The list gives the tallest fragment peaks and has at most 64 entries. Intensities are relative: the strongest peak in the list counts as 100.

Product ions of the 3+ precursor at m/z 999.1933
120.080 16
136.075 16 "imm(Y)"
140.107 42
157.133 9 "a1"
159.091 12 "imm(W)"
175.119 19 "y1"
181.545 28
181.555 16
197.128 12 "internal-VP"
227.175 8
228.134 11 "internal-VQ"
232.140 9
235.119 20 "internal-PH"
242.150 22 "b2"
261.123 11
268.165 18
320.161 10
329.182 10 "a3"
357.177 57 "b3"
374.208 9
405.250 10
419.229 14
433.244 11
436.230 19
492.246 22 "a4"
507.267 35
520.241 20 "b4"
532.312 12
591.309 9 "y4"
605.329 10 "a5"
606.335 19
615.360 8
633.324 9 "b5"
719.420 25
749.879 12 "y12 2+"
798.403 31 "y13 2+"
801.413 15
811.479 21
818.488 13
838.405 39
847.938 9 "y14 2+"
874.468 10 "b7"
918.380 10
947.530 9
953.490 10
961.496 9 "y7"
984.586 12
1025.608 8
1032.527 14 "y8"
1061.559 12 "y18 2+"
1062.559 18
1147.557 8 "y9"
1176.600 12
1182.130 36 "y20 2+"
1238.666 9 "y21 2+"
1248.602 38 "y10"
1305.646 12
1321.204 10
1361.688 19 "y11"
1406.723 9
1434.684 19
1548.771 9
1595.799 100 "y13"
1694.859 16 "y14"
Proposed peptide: K[Propionyl]GDYLGK[Propionyl]TVQVVPHITDAIQEWVMR
Confidence: 90%
PTMs: propionylation on K1 and propionylation on K7
Explained intensity: 51%
Bond coverage: 15 of 24
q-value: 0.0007
Source protein: CTP synthase 1 (CTPS1, P17812)
Measured neutral mass: 2994.558 Da

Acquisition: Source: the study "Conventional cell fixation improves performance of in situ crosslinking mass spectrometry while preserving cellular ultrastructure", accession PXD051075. Species listed for the study: Escherichia coli and Homo sapiens. Recorded for this sample: strain: A549; material: cells; treatment: no fixation; dose: 1 mM labeling reagent; time: 30 min labeling; medium: Ham's F-12K with 10% FBS. Proteolysis: trypsin. Instrument and fragmentation method: Orbitrap Eclipse, HCD.